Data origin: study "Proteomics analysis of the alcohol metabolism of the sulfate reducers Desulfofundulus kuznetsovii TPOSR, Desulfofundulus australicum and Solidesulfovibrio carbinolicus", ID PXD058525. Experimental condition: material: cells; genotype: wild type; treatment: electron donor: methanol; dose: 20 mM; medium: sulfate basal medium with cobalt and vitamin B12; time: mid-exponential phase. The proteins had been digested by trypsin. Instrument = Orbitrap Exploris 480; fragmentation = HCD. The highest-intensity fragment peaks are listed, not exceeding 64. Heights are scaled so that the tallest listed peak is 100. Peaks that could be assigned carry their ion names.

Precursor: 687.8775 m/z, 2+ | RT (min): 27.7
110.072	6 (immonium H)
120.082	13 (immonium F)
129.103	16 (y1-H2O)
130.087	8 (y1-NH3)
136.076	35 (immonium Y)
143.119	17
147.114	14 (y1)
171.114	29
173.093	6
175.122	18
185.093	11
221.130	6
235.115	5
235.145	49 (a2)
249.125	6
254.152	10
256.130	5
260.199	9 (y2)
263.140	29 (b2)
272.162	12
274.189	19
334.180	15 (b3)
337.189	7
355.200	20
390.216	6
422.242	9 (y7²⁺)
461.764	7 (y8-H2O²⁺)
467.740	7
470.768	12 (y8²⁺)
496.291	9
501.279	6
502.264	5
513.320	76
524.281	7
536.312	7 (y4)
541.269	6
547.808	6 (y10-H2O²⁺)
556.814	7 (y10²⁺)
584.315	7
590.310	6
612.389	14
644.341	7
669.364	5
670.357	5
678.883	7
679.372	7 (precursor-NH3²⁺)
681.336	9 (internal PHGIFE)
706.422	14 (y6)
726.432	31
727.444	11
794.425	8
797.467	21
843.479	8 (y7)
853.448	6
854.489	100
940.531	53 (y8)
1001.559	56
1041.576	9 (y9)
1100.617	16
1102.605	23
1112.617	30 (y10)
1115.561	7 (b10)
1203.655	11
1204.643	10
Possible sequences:
1. YVATPHGIFELK (99%)
Mods: none
Theoretical neutral mass: 1373.7343 Da
Mass error: +4.4 ppm
Protein: RNA polymerase sigma-54 factor (rpoN, A0A4P6HLL3)
Position in protein: 387-398
Probable co-eluting peptide: VATTFGANVPQLR, 2+, precursor 687.38. Ions: b2 171.114, y1 175.122, b3 272.162, y4 513.320, y5 612.389, y6 726.432, y7 797.467, y8 854.489, y9 1001.559, y10 1102.605, y11 1203.655